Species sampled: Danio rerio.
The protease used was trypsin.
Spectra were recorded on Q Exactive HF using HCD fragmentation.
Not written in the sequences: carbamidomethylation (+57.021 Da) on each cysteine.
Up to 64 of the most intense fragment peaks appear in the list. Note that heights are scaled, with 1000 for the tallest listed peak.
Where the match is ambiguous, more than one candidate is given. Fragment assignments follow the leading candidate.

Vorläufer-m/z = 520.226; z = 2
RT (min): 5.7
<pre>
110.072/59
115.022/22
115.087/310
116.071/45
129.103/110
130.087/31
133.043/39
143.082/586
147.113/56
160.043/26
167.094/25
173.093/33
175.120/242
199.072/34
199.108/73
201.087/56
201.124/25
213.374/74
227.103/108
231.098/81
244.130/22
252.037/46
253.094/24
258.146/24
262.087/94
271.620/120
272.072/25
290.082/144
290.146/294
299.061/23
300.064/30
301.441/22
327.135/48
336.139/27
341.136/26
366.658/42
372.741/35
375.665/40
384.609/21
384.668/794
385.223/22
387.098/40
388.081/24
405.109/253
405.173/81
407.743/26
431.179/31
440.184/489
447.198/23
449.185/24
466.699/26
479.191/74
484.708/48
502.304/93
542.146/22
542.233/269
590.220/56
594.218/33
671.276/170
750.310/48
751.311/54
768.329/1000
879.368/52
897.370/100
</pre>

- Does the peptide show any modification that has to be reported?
  The answer is no.

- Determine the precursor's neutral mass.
  1038.437 Da, which is the difference m/z − 1.00728 multiplied by 2.

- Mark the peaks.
  y1 at 175.120 | y2 at 290.146 | y3 at 405.173 | y4 at 542.233 | y4^2+ at 271.620 | y5 at 671.276 | y5^2+ at 336.139 | y6 at 768.329 | y6^2+ at 384.668 | y7 at 897.370 | y7^2+ at 449.185 | y8^2+ at 484.708 | b2 at 143.082 | b7 at 750.310 | y5-18^2+ at 327.135 | y6-18^2+ at 375.665 | y7-18 at 879.368 | y7-18^2+ at 440.184 | a2 at 115.087 | a3 at 244.130 | AE-28 internal at 173.093 | EP-28 internal at 199.108 | AE internal at 201.087 | EP internal at 227.103 | HD internal at 253.094 | PEHD internal at 479.191 | PEHDD internal at 594.218 | imm H at 110.072

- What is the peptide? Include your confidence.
  AAEPEHDDR, 99%

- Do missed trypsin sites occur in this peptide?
  It has none.

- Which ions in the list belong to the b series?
  b2 and b7.

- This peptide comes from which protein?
  Cytochrome c1, heme protein, mitochondrial (cyc1, Q3B7R0), residues 259 to 267.